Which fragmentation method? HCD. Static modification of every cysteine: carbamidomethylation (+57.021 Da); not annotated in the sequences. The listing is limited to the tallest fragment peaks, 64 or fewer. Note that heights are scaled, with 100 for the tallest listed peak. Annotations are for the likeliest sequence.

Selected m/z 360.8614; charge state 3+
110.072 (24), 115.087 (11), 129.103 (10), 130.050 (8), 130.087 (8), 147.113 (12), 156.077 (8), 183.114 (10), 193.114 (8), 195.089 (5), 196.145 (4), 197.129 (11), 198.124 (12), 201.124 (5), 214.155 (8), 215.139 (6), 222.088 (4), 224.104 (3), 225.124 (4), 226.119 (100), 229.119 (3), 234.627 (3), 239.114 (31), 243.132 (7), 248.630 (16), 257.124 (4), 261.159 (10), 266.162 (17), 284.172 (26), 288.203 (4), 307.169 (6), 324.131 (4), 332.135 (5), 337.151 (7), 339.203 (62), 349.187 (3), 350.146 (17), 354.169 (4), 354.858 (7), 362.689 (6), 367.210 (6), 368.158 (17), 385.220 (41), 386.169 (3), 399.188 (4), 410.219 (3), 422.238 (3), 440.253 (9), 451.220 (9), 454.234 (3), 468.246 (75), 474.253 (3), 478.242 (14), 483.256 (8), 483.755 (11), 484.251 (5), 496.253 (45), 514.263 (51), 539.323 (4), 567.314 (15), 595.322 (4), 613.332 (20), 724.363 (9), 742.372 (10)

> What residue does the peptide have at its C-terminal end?
K = lysine.

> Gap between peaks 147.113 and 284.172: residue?
Observed difference: 137.059. Matching residue: histidine (H). Residue mass: 137.059.

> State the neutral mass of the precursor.
A neutral mass of 1079.562 Da follows from (m/z − 1.00728) × 3.

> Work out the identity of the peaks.
147.113 y1 | 284.172 y2 | 385.220 y3 | 193.114 y3 2+ | 514.263 y4 | 613.332 y5 | 307.169 y5 2+ | 742.372 y6 | 226.119 b2 | 339.203 b3 | 468.246 b4 | 567.314 b5 | 129.103 y1-H2O | 130.087 y1-NH3 | 266.162 y2-H2O | 367.210 y3-H2O | 496.253 y4-H2O | 248.630 y4-H2O 2+ | 595.322 y5-H2O | 724.363 y6-H2O | 362.689 y6-H2O 2+ | 483.256 y8-H2O 2+ | 451.220 b4-NH3 | 198.124 a2 | 440.253 a4 | 539.323 a5 | 354.858 p-H2O 3+ | 201.124 EV-CO internal | 229.119 EV internal | 239.114 TH internal | 350.146 ETH-H2O internal | 368.158 ETH internal | 110.072 imm H

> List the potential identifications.
1. PQIEVETHK | almost certain

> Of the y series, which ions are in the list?
y1, y2, y3, y4, y5 and y6.